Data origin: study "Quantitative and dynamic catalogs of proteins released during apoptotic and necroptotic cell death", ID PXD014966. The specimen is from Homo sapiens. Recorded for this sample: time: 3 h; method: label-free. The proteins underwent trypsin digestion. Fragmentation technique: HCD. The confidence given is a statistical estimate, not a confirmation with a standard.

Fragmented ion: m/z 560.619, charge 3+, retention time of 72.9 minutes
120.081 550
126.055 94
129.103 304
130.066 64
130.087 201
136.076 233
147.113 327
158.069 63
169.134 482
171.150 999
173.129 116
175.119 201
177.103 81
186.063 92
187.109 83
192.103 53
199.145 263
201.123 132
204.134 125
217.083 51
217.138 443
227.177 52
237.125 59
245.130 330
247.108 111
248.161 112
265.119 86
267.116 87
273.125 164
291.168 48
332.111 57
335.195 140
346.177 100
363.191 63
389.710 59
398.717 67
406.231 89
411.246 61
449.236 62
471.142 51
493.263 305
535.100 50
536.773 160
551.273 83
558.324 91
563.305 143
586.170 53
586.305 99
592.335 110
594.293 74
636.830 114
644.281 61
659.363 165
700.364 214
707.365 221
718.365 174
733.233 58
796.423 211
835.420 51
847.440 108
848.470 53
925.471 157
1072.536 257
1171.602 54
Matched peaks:
- 175.119: y1 +R
- 411.246: y3 +HV
- 558.324: y4 +F
- 659.363: y5 +T
- 796.423: y6 +H
- 398.717: y6 2+
- 925.471: y7 +E
- 1072.536: y8 +F
- 536.773: y8 2+
- 1171.602: y9 +V
- 586.305: y9 2+
- 636.830: y10 2+ +T
- 718.365: y11 2+ +Y
- 245.130: b2 +IM
- 389.710: y6-H2O 2+
- 217.138: a2
- 120.081: imm F
- 136.076: imm Y
Suggested sequence: IMYTVFEHTFHVR
Assignment confidence: very high, 99%
Mods: none | Chemical formula: C79H114N20O19S | Monoisotopic mass: 1678.8290 Da | Explained intensity: 35% | Bonds covered: 10 of 12 | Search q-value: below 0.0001 | Observed mass: 1678.835 Da | Stretches of unproven order: I1-M2, H11-V12